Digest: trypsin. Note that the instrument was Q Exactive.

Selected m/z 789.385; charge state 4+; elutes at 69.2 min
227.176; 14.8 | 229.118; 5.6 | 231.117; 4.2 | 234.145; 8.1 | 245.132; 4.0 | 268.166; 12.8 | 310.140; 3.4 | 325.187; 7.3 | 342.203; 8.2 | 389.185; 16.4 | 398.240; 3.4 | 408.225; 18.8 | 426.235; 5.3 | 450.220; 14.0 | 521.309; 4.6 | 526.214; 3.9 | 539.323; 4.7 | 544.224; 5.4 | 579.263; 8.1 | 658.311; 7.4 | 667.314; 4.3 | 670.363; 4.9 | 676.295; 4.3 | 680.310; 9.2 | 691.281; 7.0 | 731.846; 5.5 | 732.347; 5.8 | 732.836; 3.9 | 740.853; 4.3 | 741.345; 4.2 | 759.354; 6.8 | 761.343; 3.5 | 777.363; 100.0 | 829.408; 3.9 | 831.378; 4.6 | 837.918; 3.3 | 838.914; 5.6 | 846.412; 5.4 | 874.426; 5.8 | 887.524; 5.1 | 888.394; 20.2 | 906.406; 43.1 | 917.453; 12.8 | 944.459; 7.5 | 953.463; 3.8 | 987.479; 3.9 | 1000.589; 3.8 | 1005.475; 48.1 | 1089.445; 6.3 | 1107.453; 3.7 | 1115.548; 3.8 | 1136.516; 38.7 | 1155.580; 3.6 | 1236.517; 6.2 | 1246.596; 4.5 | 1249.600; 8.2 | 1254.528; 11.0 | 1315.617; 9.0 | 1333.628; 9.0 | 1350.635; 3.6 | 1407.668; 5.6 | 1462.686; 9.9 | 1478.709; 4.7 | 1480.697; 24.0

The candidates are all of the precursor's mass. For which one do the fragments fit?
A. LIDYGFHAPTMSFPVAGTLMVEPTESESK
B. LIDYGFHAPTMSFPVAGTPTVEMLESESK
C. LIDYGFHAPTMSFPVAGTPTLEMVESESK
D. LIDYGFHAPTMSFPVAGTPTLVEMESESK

A
Matched b and y fragment ions: 26 for A, 21 for B, 21 for C and 21 for D.

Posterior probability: 99%
Assigned peaks: 234.145 -> y(2), 450.220 -> y(4), 579.263 -> y(5), 680.310 -> y(6), 777.363 -> y(7), 389.185 -> y(7)^2, 906.406 -> y(8), 1005.475 -> y(9), 1136.516 -> y(10), 1249.600 -> y(11), 1407.668 -> y(13), 1478.709 -> y(14), 837.918 -> y(16)^2, 732.836 -> y(27)^4, 227.176 -> b(2), 342.203 -> b(3), 846.412 -> b(7), 917.453 -> b(8), 1115.548 -> b(10), 1246.596 -> b(11), 1333.628 -> b(12), 667.314 -> b(12)^2, 1480.697 -> b(13), 740.853 -> b(13)^2, 838.914 -> b(15)^2, 874.426 -> b(16)^2, 953.463 -> b(18)^2, 759.354 -> y(7)-18, 888.394 -> y(8)-18, 829.408 -> y(16)-17^2, 1315.617 -> b(12)-18, 658.311 -> b(12)-18^2, 1462.686 -> b(13)-18, 731.846 -> b(13)-18^2, 944.459 -> b(18)-18^2, 229.118 -> int ID, 231.117 -> int MV, 245.132 -> int FP, 268.166 -> int PVA, 325.187 -> int PVAG, 426.235 -> int PVAGT, 539.323 -> int PVAGTL, 544.224 -> int PTESE, 732.347 -> b(13)-18^2 13C, 741.345 -> b(13)^2 13C